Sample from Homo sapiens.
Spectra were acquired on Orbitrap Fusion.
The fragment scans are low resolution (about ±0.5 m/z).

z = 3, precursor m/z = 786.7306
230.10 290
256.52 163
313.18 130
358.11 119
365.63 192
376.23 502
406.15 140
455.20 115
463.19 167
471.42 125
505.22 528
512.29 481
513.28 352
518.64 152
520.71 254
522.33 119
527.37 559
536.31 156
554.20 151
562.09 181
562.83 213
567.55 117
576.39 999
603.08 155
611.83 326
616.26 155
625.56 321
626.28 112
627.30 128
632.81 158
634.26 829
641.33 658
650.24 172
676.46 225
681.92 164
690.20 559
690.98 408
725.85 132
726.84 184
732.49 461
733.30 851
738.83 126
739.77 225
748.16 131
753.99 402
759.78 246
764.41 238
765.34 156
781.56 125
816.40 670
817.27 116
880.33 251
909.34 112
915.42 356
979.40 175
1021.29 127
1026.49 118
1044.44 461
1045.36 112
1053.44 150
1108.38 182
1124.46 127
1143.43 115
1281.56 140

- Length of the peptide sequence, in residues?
  The peptide has 16 residues.

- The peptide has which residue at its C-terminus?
  K = lysine.

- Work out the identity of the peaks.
  b3-H3PO4²⁺ (256.52) | b4-H3PO4²⁺ (313.18) | y1 (376.23) | b6-H3PO4²⁺ (406.15) | b6²⁺ (455.20) | b7-H3PO4²⁺ (463.19) | y2 (505.22) | b7²⁺ or b3-H3PO4 (512.29) | b8-H3PO4²⁺ (527.37) | b8²⁺ (576.39) | y3-H2O (616.26) | b9²⁺ (625.56) | y3 (634.26) | b10-H3PO4²⁺ (641.33) | b10²⁺ (690.20) | y10²⁺ (725.85) | y4 (733.30) | b11²⁺ (739.77) | p-H3PO4³⁺ (753.99) | b12-H3PO4²⁺ (764.41) | y5 (880.33) | b6 (909.34) | y6 (979.40) | b8-H3PO4 (1053.44) | y7 (1108.38) | b10-H3PO4 (1281.56)

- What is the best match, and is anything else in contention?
  [TMT6plex]-RGS[Phospho]IGENQVEVM[Oxidation]VEEK[TMT6plex]
How sure: 99%